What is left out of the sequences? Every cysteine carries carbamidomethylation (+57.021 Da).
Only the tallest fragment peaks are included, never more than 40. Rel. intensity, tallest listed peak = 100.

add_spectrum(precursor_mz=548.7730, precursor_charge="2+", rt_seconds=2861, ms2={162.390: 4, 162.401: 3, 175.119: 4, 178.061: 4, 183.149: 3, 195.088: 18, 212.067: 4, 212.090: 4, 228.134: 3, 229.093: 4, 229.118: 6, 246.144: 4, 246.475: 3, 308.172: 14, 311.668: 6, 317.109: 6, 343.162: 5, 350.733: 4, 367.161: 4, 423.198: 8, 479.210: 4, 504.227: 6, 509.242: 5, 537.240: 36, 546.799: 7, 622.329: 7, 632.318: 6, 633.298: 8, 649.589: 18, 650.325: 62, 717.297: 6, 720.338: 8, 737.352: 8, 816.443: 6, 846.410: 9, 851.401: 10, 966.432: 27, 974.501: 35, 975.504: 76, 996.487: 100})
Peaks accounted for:
ion	m/z
y2	246.144
b2	195.088
b3	308.172
b4	423.198
b5	537.240
b6	650.325
b7	737.352
b8	851.401
y2-H2O	228.134
y2-NH3	229.118
y3-NH3	343.162
b6-H2O	632.318
b6-NH3	633.298
a6	622.329
Possible peptides:
1. GHLDNISNNL, very high
Modifications: none
Formula: C45H73N15O17
Precursor error: +0.5 ppm
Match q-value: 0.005
Measured neutral mass: 1095.531 Da
Peptide ends: one end was not made by the enzyme
Residues whose order the peaks leave open: G1-H2, N9-L10

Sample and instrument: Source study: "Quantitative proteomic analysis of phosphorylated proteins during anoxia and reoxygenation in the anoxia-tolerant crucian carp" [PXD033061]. The sample was prepared from Carassius carassius. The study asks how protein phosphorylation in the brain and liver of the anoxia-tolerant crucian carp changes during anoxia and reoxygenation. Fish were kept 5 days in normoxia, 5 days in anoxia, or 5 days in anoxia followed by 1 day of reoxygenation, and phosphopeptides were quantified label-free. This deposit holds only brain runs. Experimental condition: material: brain; extract: phosphopeptides (TiO2 enrichment). Cleaved with trypsin. The mass spectrometer used for acquisition was Q Exactive.